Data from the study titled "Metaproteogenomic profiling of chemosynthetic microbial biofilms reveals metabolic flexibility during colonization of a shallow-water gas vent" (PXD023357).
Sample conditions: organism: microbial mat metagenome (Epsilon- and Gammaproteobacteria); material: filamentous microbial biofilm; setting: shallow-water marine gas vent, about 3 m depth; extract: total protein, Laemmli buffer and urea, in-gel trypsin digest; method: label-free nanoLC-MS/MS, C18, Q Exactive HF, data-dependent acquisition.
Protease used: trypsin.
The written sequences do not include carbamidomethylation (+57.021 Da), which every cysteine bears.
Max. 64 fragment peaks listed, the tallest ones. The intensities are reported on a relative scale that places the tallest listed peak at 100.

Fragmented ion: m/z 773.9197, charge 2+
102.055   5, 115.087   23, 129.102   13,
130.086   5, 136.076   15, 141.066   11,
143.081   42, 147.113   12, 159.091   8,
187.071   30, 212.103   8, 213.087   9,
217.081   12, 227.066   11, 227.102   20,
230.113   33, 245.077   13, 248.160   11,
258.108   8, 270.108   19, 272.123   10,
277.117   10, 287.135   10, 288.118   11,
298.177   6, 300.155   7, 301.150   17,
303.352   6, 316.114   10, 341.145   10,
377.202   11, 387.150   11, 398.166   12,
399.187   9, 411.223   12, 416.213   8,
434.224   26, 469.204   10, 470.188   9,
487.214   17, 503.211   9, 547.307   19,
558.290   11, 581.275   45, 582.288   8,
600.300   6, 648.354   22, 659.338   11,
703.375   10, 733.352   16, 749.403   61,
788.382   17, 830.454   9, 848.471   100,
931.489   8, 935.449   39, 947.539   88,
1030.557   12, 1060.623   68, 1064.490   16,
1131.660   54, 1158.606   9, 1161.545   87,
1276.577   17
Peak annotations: 102.055 imm. E, 129.102 y1-H2O+, 130.086 y1-NH3+, 147.113 y1+, 187.071 b2+, 212.103 int(TQ-H2O), 230.113 int(TQ), 270.108 b3-H2O+, 288.118 b3+, 301.150 int(TQA), 377.202 y3+, 398.166 b4-H2O+, 416.213 y4-H2O+, 434.224 y4+, 469.204 b5-H2O+, 470.188 b5-NH3+, 487.214 b5+, 547.307 y5+, 582.288 b6-H2O+, 600.300 b6+, 648.354 y6+, 749.403 y7+, 830.454 y8-H2O+, 848.471 y8+, 947.539 y9+, 1060.623 y10+, 1131.660 y11+
First choice: GETQAIVVTTLGTEK
How sure: 99%
Could also be: n/a
PTMs: none | Chemical formula: C66H115N17O25 | Calculated monoisotopic mass: 1545.8250 Da | Intensity explained: 53% | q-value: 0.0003 | Residues whose order the peaks leave open: G1-E2, T13-E14
Likely also present: AAEDPEFETFYTK (2+, m/z 774.35): 143.081 b2+, 248.160 y2+, 272.123 b3+, 387.150 b4+, 411.223 y3+, 558.290 y4+, 659.338 y5+, 788.382 y6+, 935.449 y7+, 1064.490 y8+, 1161.545 y9+, 1276.577 y10+